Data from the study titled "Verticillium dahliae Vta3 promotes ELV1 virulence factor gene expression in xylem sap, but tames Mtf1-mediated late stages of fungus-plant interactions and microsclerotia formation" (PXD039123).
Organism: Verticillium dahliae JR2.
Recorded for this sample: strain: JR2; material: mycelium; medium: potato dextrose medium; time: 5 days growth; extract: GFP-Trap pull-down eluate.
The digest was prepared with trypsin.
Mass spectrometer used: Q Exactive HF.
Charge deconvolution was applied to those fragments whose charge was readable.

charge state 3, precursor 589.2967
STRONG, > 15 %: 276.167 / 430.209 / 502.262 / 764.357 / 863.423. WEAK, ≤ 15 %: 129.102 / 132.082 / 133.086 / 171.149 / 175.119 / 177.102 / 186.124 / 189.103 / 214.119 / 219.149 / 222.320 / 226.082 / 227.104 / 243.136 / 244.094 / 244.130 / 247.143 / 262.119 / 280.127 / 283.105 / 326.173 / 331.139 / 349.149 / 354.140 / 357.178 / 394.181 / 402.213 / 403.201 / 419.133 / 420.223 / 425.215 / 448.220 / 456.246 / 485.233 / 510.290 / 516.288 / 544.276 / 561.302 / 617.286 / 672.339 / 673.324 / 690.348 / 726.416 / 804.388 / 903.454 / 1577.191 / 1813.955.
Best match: [Carbamidomethyl]-FGSVLENVVFDPETR, likely
Peaks accounted for:
175.119,y1
177.102,a1
186.124,int(NV-CO)
214.119,int(NV)
219.149,int(VF-CO)
226.082,int(EN-H2O)
227.104,int(PE)
244.094,int(EN)
244.130,int(GSV)
247.143,int(VF)
262.119,b2
276.167,y2
331.139,b3-H2O
349.149,b3
357.178,int(LEN)
420.223,a4
430.209,b4-H2O
448.220,b4
456.246,int(VLEN)
485.233,y4-NH3
502.262,y4
561.302,b5
617.286,y5
672.339,b6-H2O
690.348,b6
764.357,y6
804.388,b7
863.423,y7
903.454,b8